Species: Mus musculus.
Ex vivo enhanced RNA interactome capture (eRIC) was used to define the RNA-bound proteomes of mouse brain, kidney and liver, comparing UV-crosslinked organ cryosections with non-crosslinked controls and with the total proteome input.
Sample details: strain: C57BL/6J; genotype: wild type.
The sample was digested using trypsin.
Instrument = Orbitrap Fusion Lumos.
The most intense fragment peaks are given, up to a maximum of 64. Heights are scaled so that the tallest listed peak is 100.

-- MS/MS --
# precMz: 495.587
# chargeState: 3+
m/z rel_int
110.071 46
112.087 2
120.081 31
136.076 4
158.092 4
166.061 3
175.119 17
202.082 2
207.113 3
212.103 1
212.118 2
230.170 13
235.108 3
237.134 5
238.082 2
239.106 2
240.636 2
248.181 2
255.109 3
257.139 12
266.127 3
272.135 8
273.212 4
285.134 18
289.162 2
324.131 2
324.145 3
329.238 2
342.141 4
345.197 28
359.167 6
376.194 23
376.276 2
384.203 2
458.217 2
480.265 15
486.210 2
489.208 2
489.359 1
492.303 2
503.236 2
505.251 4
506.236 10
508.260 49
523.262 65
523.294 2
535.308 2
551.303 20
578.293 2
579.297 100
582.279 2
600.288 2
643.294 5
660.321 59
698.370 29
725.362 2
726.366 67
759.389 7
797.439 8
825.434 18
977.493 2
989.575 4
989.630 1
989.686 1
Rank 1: (+229.16)-DYAFVHFSNR
Estimated confidence: very high
Modifications: a TMT 6/10/11-plex tag on the N-terminus; Calculated mass: 1483.7411 Da; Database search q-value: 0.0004; Protein: APOBEC1 complementation factor (A1cf, Q5YD48); Location: 267-276; Stretches of unproven order: none
Explained peaks: 175.12 -> y_1+ | 289.16 -> y_2+ | 376.19 -> y_3+ | 523.26 -> y_4+ | 660.32 -> y_5+ | 759.39 -> y_6+ | 977.49 -> y_8+ | 345.20 -> b_1+ | 508.26 -> b_2+ | 579.30 -> b_3+ | 726.37 -> b_4+ | 825.43 -> b_5+ | 158.09 -> y_1-NH3+ | 272.14 -> y_2-NH3+ | 359.17 -> y_3-NH3+ | 505.25 -> y_4-H2O+ | 506.24 -> y_4-NH3+ | 643.29 -> y_5-NH3+ | 480.27 -> a_2+ | 551.30 -> a_3+ | 698.37 -> a_4+ | 797.44 -> a_5+ | 202.08 -> SN internal | 207.11 -> YA-CO internal | 235.11 -> YA internal | 237.13 -> VH internal | 257.14 -> HF-CO internal | 285.13 -> HF internal | 384.20 -> FVH internal | 486.21 -> HFSN internal | 110.07 -> H immonium | 112.09 -> R-NH3 immonium | 120.08 -> F immonium | 136.08 -> Y immonium | 230.17 -> tag ion